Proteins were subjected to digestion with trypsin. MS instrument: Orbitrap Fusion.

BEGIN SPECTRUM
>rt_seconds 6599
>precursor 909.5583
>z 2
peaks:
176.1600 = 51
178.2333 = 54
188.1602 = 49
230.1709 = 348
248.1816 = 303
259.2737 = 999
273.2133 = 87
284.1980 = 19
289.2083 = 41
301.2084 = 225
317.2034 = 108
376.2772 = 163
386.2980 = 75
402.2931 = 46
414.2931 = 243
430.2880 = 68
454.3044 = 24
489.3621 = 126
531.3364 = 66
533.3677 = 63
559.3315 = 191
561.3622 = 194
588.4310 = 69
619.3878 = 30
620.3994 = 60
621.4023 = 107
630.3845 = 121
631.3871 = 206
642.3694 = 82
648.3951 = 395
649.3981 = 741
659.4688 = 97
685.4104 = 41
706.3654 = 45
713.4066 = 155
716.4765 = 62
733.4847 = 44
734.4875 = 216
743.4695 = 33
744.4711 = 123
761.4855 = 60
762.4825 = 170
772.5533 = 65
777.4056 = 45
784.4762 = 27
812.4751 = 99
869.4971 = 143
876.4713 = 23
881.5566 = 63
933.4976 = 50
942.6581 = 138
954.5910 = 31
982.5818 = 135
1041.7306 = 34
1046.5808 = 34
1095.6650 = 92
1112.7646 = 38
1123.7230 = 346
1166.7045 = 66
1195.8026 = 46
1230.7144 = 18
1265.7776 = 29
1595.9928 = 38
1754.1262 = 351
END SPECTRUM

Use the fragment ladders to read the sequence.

A neutral mass of 1817.102 Da follows from the precursor at m/z 909.5583 with charge 2+.

In the y series, reading runs from the C-terminus and begins at water plus a proton (19.018):
y1 376.2772: +357.2594 = K(+229.16)
y2 489.3621: +113.0849 = L/I
y3 588.4310: +99.0689 = V
y4 659.4688: +71.0378 = A
y5 772.5533: +113.0845 = L/I
y7 942.6581: +170.1048 = a gap that could be A + V, or G + L/I
y8 1041.7306: +99.0725 = V
y9 1112.7646: +71.0340 = A
The last y ion falls 705.34 short of MH+, which corresponds to a gap, left open

b ladder from the N-terminus, baseline proton = 1.007:
b1 317.2034: +316.1961 = S with the terminal +229.16
b2 430.2880: +113.0846 = L/I
b3 559.3315: +129.0435 = E
b4 706.3654: +147.0339 = M(+15.99)
b5 777.4056: +71.0402 = A
b6 876.4713: +99.0657 = V
b7 933.4976: +57.0263 = G
b8 1046.5808: +113.0832 = L/I

Peptide: [TMT6plex]-SLEM[Oxidation]AVGLLAVLK[TMT6plex] | calculated mass: 1817.110 Da. The steps do not tell L from I, so the letters chosen there are not shown by the ladders.

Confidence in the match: 99%
Peak labels: [(230.1709, "intact tag"), (559.3315, "b3"), (376.2772, "y1"), (713.4066, "b5-CH4SO"), (869.4971, "b7-CH4SO"), (942.6581, "y7"), (982.5818, "b8-CH4SO"), (489.3621, "y2"), (317.2034, "b1"), (812.4751, "b6-CH4SO"), (659.4688, "y4"), (1095.6650, "b9-CH4SO"), (642.3694, "b4-CH4SO"), (588.4310, "y3"), (430.2880, "b2"), (1166.7045, "b10-CH4SO"), (531.3364, "a3"), (772.5533, "y5"), (933.4976, "b7"), (1195.8026, "y10-CH4SO"), (402.2931, "a2"), (706.3654, "b4"), (777.4056, "b5"), (289.2083, "a1"), (1112.7646, "y9"), (1041.7306, "y8"), (1046.5808, "b8"), (1265.7776, "b11-CH4SO"), (876.4713, "b6")]